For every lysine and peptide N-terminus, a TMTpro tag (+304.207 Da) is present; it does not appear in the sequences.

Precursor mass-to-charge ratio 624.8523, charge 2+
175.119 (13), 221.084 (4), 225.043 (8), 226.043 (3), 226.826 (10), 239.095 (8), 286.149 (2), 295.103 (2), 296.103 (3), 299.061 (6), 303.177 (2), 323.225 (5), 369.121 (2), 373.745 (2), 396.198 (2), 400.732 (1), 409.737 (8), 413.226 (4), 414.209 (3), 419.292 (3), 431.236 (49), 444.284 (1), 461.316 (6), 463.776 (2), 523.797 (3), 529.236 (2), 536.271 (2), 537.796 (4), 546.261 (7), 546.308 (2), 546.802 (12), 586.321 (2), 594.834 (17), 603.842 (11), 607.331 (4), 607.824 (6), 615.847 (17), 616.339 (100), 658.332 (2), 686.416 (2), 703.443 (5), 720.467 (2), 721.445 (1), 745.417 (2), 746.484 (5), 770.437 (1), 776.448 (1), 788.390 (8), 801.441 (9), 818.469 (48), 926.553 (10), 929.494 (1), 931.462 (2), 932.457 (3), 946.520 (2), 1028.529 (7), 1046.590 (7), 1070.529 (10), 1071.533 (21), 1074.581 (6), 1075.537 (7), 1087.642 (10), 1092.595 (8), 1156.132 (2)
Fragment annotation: y1 +R 175.12, y2 +Q 303.18, y3 +Q 431.24, y4 +D 546.26, y6 +LE 788.39, b1 +R 461.32, b3 +LE 703.44, b4 +D 818.47, b4++ 409.74, b5 +Q 946.52, b6 +Q 1074.58, b6++ 537.80, y2-NH3 286.15, y3-H2O 413.23, y3-NH3 414.21, y4-NH3 529.24, b3-NH3 686.42, b4-NH3 801.44, b4-H2O++ 400.73, b5-NH3 929.49, a6 1046.59, precursor-H2O++ 615.85, precursor-NH3++ 616.34
Top hit: RLEDQQR
Conf.: confident, 98%
Mods: only the fixed ones
Chemical formula: C45[13C]7H90N16[15N]2O17
Precursor mass error: -0.5 ppm
Bonds covered: 5 of 6
Observed mass: 1247.690 Da
Order not fixed by the main ion series: L2-E3

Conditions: The enzyme used for digestion was trypsin. Acquired on Orbitrap Fusion Lumos.